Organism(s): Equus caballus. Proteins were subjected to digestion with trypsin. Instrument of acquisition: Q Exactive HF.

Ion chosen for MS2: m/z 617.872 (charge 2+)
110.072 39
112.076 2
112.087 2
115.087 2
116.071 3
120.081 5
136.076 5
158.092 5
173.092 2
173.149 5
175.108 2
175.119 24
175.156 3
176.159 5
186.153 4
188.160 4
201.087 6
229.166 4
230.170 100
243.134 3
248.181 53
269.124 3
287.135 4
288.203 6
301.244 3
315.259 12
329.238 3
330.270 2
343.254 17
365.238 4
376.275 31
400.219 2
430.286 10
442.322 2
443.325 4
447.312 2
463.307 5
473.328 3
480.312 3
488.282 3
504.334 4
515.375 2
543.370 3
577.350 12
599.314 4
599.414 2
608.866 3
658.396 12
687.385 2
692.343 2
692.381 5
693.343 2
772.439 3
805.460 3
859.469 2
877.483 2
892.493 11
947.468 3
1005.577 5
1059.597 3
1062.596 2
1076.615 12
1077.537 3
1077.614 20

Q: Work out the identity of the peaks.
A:
376.275 y1+
463.307 y2+
577.350 y3+
692.381 y4+
805.460 y5+
892.493 y6+
343.254 b1+
430.286 b2+
543.370 b3+
658.396 b4+
772.439 b5+
859.469 b6+
315.259 a1+
515.375 a3+
608.866 prec-H2O++
230.170 cleaved tag

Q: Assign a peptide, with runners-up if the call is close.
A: (+229.16)-LSIDNSK(+229.16) (confidence 99%)

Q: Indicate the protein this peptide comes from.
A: Titin (TTN, A0A5F5PKC5), residues 15644 to 15650.

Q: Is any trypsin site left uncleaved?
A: No missed sites.